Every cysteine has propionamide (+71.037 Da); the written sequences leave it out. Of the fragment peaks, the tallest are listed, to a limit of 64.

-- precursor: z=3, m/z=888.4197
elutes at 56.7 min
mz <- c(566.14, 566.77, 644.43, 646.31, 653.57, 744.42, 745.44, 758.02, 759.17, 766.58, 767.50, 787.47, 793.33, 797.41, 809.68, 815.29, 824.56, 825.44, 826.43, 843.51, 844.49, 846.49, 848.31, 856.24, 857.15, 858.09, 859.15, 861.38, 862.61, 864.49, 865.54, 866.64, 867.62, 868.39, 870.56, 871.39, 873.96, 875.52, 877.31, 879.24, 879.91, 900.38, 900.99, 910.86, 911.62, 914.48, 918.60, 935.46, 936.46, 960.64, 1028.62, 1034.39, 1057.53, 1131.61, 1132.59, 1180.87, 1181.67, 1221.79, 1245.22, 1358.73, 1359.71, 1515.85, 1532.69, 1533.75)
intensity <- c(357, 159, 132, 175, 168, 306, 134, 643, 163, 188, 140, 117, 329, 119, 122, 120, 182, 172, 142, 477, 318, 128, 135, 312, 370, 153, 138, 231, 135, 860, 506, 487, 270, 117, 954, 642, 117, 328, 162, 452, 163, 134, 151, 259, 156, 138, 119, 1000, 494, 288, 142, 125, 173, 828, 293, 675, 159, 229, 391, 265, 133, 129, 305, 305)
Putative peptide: VPEGFTIVANTNDCPVAAM[+15.9949]ENVER
Estimated confidence: high
PTMs: oxidation on M19
Calculated mass: 2662.2367 Da
Bond coverage: 13 of 23
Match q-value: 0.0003
From protein: GMP synthase [glutamine-hydrolyzing] (guaA, Q18CT8)
Residues: 138-161
Species: Clostridioides difficile
Neutral mass: 2662.237 Da
Peaks accounted for:
* 646.31 = y5
* 653.57 = y11(2+)
* 744.42 = b7
* 745.44 = b7 M+1
* 758.02 = b14-H2O(2+)
* 793.33 = y6
* 815.29 = b15(2+)
* 843.51 = b8
* 844.49 = b8 M+1
* 856.24 = b16-H2O(2+)
* 864.49 = y7
* 865.54 = y7 M+1
* 875.52 = y15(2+)
* 900.38 = b17(2+)
* 910.86 = y16(2+)
* 914.48 = b9
* 935.46 = y8
* 936.46 = y8 M+1
* 960.64 = y17(2+)
* 1028.62 = b10
* 1034.39 = y9
* 1131.61 = y10
* 1132.59 = y10 M+1
* 1180.87 = b22(2+)
* 1245.22 = b23(2+)
* 1358.73 = b13
* 1359.71 = b13 M+1
* 1532.69 = b14
* 1533.75 = b14 M+1

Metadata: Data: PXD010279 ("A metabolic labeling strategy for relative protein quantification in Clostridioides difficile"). The sample was prepared from Clostridioides difficile 630. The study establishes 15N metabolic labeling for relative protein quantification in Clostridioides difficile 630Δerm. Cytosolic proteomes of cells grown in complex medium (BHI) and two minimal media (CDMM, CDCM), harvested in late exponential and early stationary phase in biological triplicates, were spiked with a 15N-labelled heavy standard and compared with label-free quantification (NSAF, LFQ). Experimental condition: strain: 630Δerm; material: cells; extract: cytosolic protein fraction; medium: brain heart infusion (BHI) complex medium; time: late exponential phase; internal standard: 15N-labelled cells grown on 15N-CDCM. Proteolysis was carried out with trypsin. Setup: LTQ Orbitrap Velos, CID. MS2 resolution: low (0.5 m/z tolerance).